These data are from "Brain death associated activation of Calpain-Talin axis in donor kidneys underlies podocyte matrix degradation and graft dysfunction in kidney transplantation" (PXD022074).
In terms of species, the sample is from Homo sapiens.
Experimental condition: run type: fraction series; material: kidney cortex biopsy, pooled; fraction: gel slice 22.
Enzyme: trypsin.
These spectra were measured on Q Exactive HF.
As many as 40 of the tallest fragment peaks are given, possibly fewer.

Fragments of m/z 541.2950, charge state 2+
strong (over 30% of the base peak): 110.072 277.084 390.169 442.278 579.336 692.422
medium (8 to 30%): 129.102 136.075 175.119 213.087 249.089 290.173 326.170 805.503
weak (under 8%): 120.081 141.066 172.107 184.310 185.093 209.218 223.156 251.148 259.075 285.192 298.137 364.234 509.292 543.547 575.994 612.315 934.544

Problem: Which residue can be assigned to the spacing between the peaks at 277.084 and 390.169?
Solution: For a gap of 113.085, the match is leucine or isoleucine (L/I), with residue mass 113.084.

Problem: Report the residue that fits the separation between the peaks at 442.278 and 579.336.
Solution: The match is histidine (H): gap 137.058, residue mass 137.059.

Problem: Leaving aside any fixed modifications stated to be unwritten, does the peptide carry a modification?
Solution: Yes. On the peptide: oxidation on M1.

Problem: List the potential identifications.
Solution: M[Oxidation]ELLHPLGR
Assignment confidence: almost certain, 99%

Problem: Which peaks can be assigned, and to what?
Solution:
- 110.07: Imm-H
- 175.12: y1
- 213.09: b2-CH4SO
- 223.16: internal-LH-CO
- 249.09: a2
- 251.15: internal-LH
- 259.08: b2-H2O
- 277.08: b2
- 290.17: y5^2+
- 326.17: b3-CH4SO
- 364.23: internal-LLH
- 390.17: b3
- 442.28: y4
- 509.29: precursor-CH4SO^2+
- 579.34: y5
- 692.42: y6
- 805.50: y7
- 934.54: y8

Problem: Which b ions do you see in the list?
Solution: b2 and b3.

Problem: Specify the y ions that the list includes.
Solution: y1, y4, y5, y6, y7 and y8.

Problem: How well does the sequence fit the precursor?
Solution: The expected m/z is 541.2948, making the error +0.4 ppm.